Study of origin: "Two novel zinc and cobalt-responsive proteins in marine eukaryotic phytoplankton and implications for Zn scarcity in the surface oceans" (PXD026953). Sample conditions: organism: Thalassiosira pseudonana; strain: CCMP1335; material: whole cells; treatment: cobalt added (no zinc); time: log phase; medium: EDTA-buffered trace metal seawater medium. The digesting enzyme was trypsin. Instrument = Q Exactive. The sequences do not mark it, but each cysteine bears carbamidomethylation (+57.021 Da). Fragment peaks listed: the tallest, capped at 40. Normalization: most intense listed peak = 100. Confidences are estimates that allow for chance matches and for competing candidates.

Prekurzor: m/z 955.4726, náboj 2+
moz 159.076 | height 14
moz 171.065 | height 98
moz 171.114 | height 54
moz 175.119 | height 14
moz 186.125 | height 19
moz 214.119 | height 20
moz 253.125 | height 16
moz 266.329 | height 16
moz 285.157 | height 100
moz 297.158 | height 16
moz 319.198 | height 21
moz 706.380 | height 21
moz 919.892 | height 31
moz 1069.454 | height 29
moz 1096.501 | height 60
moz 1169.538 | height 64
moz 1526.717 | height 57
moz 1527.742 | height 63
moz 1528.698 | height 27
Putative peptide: GLNVGTSLVEDDYVETAK
Probability: 90%
Also possible: none close
Mods: none; Molecular formula: C82H132N20O32; Monoisotopic mass: 1908.9317 Da; Precursor mass error: -0.5 ppm; Backbone bonds with an ion: 5 of 17; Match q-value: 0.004; Stretches of unproven order: G1-L2, G5-V9, E10-E15, T16-K18
Peaks accounted for: b(2) (171.114), b(3) (285.157), y(3) (319.198), y(9) (1069.454), y(14) (1526.717)